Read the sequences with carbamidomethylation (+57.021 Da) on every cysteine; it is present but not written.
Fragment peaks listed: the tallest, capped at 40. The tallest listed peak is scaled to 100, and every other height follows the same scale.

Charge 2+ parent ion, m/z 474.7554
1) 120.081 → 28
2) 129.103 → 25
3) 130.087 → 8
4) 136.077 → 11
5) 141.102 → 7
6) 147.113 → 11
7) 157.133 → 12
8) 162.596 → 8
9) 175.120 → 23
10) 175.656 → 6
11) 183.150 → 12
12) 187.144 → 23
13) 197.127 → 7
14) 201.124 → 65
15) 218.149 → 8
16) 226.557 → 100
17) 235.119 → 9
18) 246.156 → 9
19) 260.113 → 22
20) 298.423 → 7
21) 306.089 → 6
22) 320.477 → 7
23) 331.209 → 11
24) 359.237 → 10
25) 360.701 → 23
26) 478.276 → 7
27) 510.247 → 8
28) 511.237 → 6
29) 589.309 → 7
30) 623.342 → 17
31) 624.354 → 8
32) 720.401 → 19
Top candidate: DIPLEYAK [0.98]
Precursor error: -0.2 ppm
Intensity explained: 37%
Bond coverage: 5 of 7
Neutral mass: 947.496 Da
Order taken from the database: D1-I2, E5-Y6
Peak identities: 201.124 a2 | 129.103 y1-H2O | 360.701 y6 2+ | 720.401 y6 | 623.342 y5 | 147.113 y1 | 136.077 immonium Y | 130.087 y1-NH3 | 510.247 y4 | 218.149 y2

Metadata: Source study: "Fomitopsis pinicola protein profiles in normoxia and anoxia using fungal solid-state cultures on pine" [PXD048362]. Species: Fomitopsis pinicola. Proteins run briefly into SDS-PAGE, excised as a single band, trypsin digested; peptides analysed by LC-MS/MS on an Orbitrap (Q-Exactive HF / Exploris 480). Peptides were produced with trypsin as the protease. Tandem mass spectra were obtained on Orbitrap Exploris 480.